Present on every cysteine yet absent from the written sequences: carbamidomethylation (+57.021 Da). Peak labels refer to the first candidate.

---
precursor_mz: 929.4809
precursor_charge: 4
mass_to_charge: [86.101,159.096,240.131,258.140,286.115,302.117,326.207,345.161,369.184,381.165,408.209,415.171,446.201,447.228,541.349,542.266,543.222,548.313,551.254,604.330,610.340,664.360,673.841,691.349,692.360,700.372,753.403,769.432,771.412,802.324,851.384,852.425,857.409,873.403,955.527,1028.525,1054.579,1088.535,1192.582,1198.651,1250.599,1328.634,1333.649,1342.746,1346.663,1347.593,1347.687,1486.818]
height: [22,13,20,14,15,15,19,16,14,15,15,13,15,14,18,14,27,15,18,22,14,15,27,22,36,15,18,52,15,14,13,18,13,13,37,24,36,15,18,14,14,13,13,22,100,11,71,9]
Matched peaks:
y6: 604.33
y7: 691.35
y11: 1192.58
y13: 1346.66
y13++: 673.84
b7: 769.43
b8: 955.53
b9: 1054.58
y2-H2O: 258.14
y13-H2O: 1328.63
internal PGMEQ: 543.22
Peptide: KIDALLDWVTSVGSSGGQLLTNLPGMEQLSGASLEK
Confidence in the match: possible, 60%

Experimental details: Source organism: Homo sapiens. Conditions of this sample: material: induced pluripotent stem cells; strain: 32R1-P32. Digestion: trypsin. Source instrument: TripleTOF 5600.